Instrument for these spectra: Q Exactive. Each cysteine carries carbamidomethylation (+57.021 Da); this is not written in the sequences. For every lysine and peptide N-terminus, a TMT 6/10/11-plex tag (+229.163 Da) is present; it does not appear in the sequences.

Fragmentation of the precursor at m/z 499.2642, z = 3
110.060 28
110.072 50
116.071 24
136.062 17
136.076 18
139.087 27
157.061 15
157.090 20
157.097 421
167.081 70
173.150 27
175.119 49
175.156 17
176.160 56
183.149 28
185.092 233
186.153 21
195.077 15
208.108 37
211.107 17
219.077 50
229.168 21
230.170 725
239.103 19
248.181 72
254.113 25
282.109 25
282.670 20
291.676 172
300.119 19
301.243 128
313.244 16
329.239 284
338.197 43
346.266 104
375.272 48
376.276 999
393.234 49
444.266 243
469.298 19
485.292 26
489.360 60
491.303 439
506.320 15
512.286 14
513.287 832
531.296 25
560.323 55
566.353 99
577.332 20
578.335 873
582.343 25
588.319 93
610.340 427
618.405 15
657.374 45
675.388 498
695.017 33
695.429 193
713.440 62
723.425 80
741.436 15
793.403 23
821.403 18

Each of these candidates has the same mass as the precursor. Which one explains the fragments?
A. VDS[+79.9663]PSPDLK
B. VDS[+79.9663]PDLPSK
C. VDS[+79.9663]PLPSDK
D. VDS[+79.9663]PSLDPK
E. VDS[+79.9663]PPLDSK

Answer: C, VDS[+79.9663]PLPSDK.

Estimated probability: 99%
Peak assignments:
- y1, 376.276
- y3, 578.335
- b3-98, 513.287
- whole tag, 230.170
- y4, 675.388
- y2, 491.303
- b4-98, 610.340
- int(PS-28), 157.097
- b1, 329.239
- b2, 444.266
- int(PS), 185.092
- a1, 301.243
- b5-98, 723.425
- int(PS-18), 167.081
- y3-18, 560.323
- y4-18, 657.374
- y4^2, 338.197
- int(PSD-18), 282.109
- a5, 793.403
- int(PSD), 300.119
- b5, 821.403